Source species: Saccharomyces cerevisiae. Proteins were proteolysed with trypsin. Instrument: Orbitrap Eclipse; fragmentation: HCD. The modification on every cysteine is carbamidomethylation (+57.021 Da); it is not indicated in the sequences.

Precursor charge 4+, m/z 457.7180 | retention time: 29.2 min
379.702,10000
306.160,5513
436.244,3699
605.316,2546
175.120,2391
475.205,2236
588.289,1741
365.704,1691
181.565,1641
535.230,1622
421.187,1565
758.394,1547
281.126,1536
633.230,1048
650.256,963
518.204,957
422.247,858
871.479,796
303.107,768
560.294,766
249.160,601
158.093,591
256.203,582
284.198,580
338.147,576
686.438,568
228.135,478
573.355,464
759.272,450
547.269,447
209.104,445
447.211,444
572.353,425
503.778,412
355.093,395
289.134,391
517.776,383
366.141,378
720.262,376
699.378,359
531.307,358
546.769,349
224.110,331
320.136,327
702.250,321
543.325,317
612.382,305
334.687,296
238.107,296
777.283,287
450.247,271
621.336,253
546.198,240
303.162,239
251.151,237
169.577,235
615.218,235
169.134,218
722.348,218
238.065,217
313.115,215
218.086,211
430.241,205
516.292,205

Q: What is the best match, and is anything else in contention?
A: HAEHIK(ac)LYGSDNDMR (99%)

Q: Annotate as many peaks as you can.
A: {"b6++": 379.702, "y2+": 306.160, "b7++": 436.244, "y1+": 175.120, "b4+": 475.205, "b5+": 588.289, "y4+": 535.230, "y3+": 421.187, "b6+": 758.394, "y5-NH3+": 633.230, "y5+": 650.256, "y4-NH3+": 518.204, "b7+": 871.479, "a5+": 560.294, "y1-NH3+": 158.093, "int(IK(ac)-CO)": 256.203, "int(IK(ac))": 284.198, "b3+": 338.147, "b2+": 209.104, "a4+": 447.211, "y2-NH3+": 289.134, "b8++": 517.776, "y6-NH3+": 720.262, "b3-H2O+": 320.136, "b4++": 238.107, "y7-NH3+": 777.283, "int(HI)": 251.151, "b3++": 169.577}

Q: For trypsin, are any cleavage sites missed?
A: No missed cleavages.

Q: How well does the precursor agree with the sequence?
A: The calculated value is m/z 457.7165, and the resulting error is +3.2 ppm.